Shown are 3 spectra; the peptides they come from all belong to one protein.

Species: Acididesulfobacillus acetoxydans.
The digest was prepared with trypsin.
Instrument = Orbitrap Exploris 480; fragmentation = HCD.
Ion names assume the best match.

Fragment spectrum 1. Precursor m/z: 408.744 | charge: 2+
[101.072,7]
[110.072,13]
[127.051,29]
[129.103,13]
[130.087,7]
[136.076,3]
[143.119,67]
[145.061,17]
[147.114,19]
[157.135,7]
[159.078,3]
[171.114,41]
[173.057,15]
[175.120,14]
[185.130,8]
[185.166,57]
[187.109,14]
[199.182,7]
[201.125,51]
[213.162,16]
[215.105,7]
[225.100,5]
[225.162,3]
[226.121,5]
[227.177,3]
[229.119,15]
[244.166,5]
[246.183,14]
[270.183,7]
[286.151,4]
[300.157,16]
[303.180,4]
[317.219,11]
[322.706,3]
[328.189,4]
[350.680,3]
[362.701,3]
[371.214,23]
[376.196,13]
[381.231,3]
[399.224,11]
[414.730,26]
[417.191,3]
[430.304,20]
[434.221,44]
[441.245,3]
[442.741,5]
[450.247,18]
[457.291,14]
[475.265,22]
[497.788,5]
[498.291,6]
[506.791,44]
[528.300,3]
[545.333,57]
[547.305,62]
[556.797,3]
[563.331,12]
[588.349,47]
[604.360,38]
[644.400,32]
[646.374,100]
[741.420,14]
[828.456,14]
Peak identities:
mz,ion
175.120,y_1 +R
303.180,y_2 +Q
434.221,y_3 +M
547.305,y_4 +I
646.374,y_5 +V
171.114,b_2 +AV
270.183,b_3 +V
286.151,y_2-NH3
417.191,y_3-NH3
143.119,a_2
101.072,imm. Q
Proposed peptide: AVVIMQR (prob. 95%)
Probable second peptide in the scan: VILASHFGRPK, 3+, precursor 408.91. Ions: y_1 147.114, b_2 213.162, y_2 244.166, y_4 457.291, y_5 604.360, y_6 741.420, y_7 828.456

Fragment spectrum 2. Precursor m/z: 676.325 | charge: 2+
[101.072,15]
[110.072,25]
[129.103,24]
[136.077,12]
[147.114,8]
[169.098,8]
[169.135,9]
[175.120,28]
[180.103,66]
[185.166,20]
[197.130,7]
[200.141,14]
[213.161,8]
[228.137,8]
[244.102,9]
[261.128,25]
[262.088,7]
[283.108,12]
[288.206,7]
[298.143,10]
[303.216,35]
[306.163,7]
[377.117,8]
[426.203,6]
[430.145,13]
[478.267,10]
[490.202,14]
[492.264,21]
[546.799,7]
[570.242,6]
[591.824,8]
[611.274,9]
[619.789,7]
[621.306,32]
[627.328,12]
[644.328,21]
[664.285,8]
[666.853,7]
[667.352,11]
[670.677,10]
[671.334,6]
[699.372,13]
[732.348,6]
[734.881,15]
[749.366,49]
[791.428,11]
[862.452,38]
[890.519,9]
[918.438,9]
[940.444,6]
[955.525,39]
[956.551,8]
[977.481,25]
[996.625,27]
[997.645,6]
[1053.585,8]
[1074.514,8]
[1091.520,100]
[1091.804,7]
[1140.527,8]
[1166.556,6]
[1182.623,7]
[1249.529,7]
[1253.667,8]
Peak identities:
mz,ion
175.120,y_1 +R
306.163,y_2 +M
492.264,y_4 +SV
621.306,y_5 +E
749.366,y_6 +Q
862.452,y_7 +L
977.481,y_8 +D
1091.520,y_9 +N
619.789,y_10²⁺ +M[Oxidation]
261.128,b_2 +LM[Oxidation]
490.202,b_4 +ND
732.348,y_6-NH3
1074.514,y_9-NH3
611.274,y_10-NH3²⁺
197.130,b_2-CH4SO
426.203,b_4-CH4SO
644.328,p-CH4SO²⁺
377.117,int. M[Oxidation]ND
101.072,imm. Q
Proposed peptide: LM[Oxidation]NDLQESVMR (prob. 99%)

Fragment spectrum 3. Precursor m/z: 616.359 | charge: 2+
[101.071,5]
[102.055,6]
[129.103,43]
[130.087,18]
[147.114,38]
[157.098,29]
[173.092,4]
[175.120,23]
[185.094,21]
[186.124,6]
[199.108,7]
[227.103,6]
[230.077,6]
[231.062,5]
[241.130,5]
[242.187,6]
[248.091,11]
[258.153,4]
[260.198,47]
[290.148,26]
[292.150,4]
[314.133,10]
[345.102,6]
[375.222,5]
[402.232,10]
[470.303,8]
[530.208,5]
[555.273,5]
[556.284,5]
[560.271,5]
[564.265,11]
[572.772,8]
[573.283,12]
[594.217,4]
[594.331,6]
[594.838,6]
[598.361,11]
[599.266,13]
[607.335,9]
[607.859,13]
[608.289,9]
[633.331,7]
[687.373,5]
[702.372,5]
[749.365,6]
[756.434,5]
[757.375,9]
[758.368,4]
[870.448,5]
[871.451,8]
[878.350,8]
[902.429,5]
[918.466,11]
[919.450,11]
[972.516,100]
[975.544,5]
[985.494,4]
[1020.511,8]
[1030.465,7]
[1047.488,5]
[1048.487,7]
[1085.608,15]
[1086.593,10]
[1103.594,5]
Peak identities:
mz,ion
147.114,y_1 +K
260.198,y_2 +L
375.222,y_3 +D
258.153,b_2 +TR
470.303,b_4 +LV
598.361,b_5 +Q
756.434,b_7 +TG
972.516,b_9 +TD
1085.608,b_10 +L
129.103,y_1-H2O
130.087,y_1-NH3
242.187,y_2-H2O
241.130,b_2-NH3
101.071,imm. Q
Proposed peptide: TRLVQTGTDLK (prob. 99%)
Probable second peptide in the scan: SPESEKVLNND, 2+, precursor 616.30. Ions: b_2 185.094, b_3 314.133, b_5 530.208, y_6 702.372, b_7 757.375, y_9 1047.488

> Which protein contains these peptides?
Chemotaxis protein CheA (DEACI_0275, A0A8S0VYF8).

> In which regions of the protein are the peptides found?
AVVIMQR (238-244), TRLVQTGTDLK (368-378), LMNDLQESVMR (400-410).

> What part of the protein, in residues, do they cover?
Coverage = 29/735 residues = 4%.